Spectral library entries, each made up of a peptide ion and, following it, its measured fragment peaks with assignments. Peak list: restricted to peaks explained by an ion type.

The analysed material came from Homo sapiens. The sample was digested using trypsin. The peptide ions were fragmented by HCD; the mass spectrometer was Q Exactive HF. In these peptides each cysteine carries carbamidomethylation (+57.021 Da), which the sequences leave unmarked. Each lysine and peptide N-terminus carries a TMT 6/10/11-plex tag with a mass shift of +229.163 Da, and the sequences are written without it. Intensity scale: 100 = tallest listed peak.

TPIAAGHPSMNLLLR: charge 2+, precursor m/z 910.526
110.072	23	imm. H
158.092	5	y1-NH3
175.119	24	y1
183.149	13	internal PI-CO
185.092	4	internal PS
211.144	8	internal PI
230.170	100	tag ion
235.119	6	internal HP
271.176	4	y2-NH3
282.181	9	internal PIA
303.223	58	a1
331.218	57	b1
337.162	6	internal AAGH
430.175	11	internal PSMN
439.258	5	b7++
513.360	12	a3
514.370	4	y4
531.301	4	b9++
541.355	15	b3
543.260	11	internal PSMNL
547.300	11	internal PIAAGH
584.397	6	a4
611.387	4	y5-NH3
612.392	18	b4
628.414	5	y5
653.843	12	b11++
656.344	5	internal PSMNLL
683.429	10	b5
710.385	5	b12++
740.451	21	b6
846.487	6	y7
849.514	13	a7
877.511	16	b7
926.511	6	y8-NH3
943.540	62	y8
1080.600	8	y9
1137.619	19	y10
1208.658	17	y11
1279.694	20	y12
1392.780	5	y13
1471.822	4	y14-H2O
1472.809	6	y14-NH3
1489.831	45	y14
ID confidence: confident